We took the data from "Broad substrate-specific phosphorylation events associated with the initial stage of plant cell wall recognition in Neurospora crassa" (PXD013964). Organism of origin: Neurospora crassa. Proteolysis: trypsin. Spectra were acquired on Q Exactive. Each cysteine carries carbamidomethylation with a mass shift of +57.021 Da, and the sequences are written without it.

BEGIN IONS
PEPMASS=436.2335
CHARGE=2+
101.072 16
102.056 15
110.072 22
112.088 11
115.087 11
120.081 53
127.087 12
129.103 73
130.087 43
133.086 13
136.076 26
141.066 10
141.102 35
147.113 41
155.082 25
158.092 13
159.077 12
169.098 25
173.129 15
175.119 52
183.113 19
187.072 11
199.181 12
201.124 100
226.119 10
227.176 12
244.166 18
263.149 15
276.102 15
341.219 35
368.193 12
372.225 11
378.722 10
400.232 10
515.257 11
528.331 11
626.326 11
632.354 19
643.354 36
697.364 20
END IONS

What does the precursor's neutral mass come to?
870.452 Da, which is the difference m/z − 1.00728 multiplied by 2.

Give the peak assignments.
147.11 (y1), 372.23 (y4), 528.33 (y5), 643.35 (y6), 378.72 (y7++), 129.10 (y1-H2O), 130.09 (y1-NH3), 626.33 (y6-NH3), 201.12 (a2), 226.12 (int(PGA)), 112.09 (immonium R-NH3)

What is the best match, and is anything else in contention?
DLDRPGAK 99%

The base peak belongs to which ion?
The peak at m/z 201.124 comes from a2, that is, the first 2 residues (DL), charge 1+, minus CO.

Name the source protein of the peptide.
Large ribosomal subunit protein uL3 (rpl-3, P59671), residues 59 to 66.

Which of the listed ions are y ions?
y1, y4, y5, y6 and y7.

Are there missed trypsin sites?
Missed cleavages: none.